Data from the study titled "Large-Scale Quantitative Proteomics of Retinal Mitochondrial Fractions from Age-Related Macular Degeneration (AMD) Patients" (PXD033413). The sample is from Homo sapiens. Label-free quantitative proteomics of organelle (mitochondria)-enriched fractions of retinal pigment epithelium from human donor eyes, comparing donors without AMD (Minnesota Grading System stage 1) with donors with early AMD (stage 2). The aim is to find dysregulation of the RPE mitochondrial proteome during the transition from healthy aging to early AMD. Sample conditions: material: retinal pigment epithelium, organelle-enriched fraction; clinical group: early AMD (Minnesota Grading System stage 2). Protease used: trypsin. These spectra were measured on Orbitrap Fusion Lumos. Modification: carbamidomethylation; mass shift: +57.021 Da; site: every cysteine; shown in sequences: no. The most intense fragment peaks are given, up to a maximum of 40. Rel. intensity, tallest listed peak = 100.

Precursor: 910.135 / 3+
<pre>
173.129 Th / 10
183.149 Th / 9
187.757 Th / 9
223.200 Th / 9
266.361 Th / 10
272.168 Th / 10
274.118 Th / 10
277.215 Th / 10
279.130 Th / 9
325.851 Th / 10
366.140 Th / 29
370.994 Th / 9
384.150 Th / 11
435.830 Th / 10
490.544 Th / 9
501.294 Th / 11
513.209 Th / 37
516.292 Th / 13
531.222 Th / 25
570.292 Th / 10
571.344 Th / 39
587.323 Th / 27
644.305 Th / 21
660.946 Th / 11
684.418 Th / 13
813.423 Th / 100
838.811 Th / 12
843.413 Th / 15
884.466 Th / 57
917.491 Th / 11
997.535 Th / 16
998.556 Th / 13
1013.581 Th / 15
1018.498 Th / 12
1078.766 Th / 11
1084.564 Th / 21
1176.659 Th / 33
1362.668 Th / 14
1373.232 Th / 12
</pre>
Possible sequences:
* SWAQELGAPIISIDYSLAPEAPFPR, 90%
Modified residues: none | Molecular formula: C127H190N30O37 | Calculated monoisotopic mass: 2727.3908 Da | Bond coverage: 10 of 24 | Taxon: Homo sapiens | Precursor neutral mass: 2727.383 Da | Order not shown by the fragments: S1-W2, A3-A8, P9-I13, D14-Y15, P19-E20, P22-F23, P24-R25
Fragment ions: 813.423 = y7 | 884.466 = y8 | 587.323 = y5 | 1084.564 = y10 | 997.535 = y9 | 843.413 = b8 | 1362.668 = y12 | 516.292 = y4 | 272.168 = y2 | 274.118 = b2